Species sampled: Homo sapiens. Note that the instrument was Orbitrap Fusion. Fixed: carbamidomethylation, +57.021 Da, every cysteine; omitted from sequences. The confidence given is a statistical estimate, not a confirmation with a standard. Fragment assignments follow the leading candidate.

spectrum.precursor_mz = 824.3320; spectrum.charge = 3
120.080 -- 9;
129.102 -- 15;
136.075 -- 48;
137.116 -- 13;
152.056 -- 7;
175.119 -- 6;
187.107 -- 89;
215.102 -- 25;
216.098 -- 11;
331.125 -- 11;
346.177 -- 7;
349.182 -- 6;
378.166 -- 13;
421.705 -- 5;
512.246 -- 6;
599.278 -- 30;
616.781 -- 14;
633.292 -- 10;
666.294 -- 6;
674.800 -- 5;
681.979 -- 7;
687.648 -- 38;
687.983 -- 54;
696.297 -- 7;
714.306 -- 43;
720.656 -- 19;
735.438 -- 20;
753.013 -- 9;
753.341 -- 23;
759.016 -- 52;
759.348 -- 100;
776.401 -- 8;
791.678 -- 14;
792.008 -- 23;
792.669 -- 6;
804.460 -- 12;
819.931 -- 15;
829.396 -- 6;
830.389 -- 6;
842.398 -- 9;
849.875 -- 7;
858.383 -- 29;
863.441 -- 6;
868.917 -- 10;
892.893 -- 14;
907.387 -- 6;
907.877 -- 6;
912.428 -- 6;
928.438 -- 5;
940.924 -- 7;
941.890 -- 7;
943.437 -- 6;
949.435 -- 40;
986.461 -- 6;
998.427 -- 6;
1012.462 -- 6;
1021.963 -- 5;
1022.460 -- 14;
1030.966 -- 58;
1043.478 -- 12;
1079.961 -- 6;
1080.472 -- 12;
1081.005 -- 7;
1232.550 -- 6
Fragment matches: immonium Y 136.075 | y1 175.119 | a2 187.107 | b2 215.102 | y3 349.182 | b3 378.166 | y7++ 421.705 | y4 512.246 | y5 599.278 | y11-H3PO4++ 616.781 | y6-H2O 696.297 | y6 714.306 | p-H3PO4+++ 791.678 | p-H3PO4+++ M+1 792.008 | y7 842.398 | y15-H3PO4++ 858.383 | y16-H3PO4++ 941.890 | y8 943.437 | y17-H3PO4++ 998.427 | y9-H3PO4 1012.462 | b9-H3PO4 1043.478 | y18-H3PO4++ 1079.961 | y18-H3PO4++ M+1 1080.472 | y11-H3PO4 1232.550
Candidates, best first:
1. DVYLS(+79.97)PRDDGYS(+79.97)TKDSYSSR, 95%
Modifications: phosphorylation on S5 and phosphorylation on S12 | Elemental formula: C98H149N27O44P2 | Theoretical neutral mass: 2469.9727 Da | Precursor mass error: +0.6 ppm | Intensity explained: 39% | Bonds covered: 9 of 19 | Observed mass: 2469.974 Da | Order not shown by the fragments: D1-V2, L4-S12